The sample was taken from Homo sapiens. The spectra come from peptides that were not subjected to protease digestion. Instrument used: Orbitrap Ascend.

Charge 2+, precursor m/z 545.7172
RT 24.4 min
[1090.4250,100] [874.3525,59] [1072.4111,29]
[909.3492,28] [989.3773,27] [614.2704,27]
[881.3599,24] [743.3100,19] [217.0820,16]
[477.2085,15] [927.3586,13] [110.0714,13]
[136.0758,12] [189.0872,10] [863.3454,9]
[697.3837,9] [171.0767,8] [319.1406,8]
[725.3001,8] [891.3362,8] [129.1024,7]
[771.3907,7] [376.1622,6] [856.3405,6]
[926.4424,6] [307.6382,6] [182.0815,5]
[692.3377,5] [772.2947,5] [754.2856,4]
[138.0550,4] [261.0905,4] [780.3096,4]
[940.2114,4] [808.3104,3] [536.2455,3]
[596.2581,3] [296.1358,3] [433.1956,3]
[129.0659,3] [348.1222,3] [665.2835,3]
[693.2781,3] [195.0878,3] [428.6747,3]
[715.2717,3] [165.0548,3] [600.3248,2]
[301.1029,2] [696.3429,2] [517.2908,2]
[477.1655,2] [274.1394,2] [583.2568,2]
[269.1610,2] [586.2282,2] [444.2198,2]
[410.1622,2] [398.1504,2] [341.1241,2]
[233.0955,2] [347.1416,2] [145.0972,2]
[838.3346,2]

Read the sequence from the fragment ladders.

The 2+ precursor at m/z 545.7172 corresponds to a neutral mass of 1089.420 Da.

y ladder, starting at 19.018 for water plus a proton, read from the C-terminus:
y1 182.0815: +163.0637 = Y
y2 319.1406: +137.0591 = H
y3 376.1622: +57.0216 = G
y4 477.2085: +101.0463 = T
y5 614.2704: +137.0619 = H
y6 743.3100: +129.0396 = E
y7 874.3525: +131.0425 = M
y8 989.3773: +115.0248 = D
Subtracting the last y ion from MH+: 101.05 = T

Take a proton (1.007) as the start and read the b series from the N-terminus:
b2 217.0820: +216.0747 = a gap that fits C + L/I, or D + T, or E + S (order open)
b3 348.1222: +131.0402 = M
b4 477.1655: +129.0433 = E
b6 715.2717: +238.1062 = a gap that fits H + T (order open)
b7 772.2947: +57.0230 = G
b8 909.3492: +137.0545 = H
Gap from the last b ion to MH+ - H2O: 163.07 = Y

With a calculated mass of 1089.419 Da, TDMEHTGHY is the matched peptide.

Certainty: very strong
Marked peaks: 1090.4250 -> parent+, 874.3525 -> y7+, 909.3492 -> b8+, 989.3773 -> y8+, 614.2704 -> y5+, 881.3599 -> a8+, 743.3100 -> y6+, 217.0820 -> b2+, 477.2085 -> y4+, 110.0714 -> immonium H, 136.0758 -> immonium Y, 189.0872 -> a2+, 319.1406 -> y2+, 725.3001 -> y6-H2O+, 891.3362 -> b8-H2O+, 376.1622 -> y3+, 856.3405 -> y7-H2O+, 307.6382 -> y5++, 182.0815 -> y1+, 772.2947 -> b7+, 754.2856 -> b7-H2O+, 261.0905 -> internal ME, 596.2581 -> y5-H2O+, 296.1358 -> internal HTG, 433.1956 -> internal HTGH, 348.1222 -> b3+, 195.0878 -> internal GH, 428.6747 -> y7-H2O++, 715.2717 -> b6+, 477.1655 -> b4+, 398.1504 -> internal MEH, 233.0955 -> internal ME-CO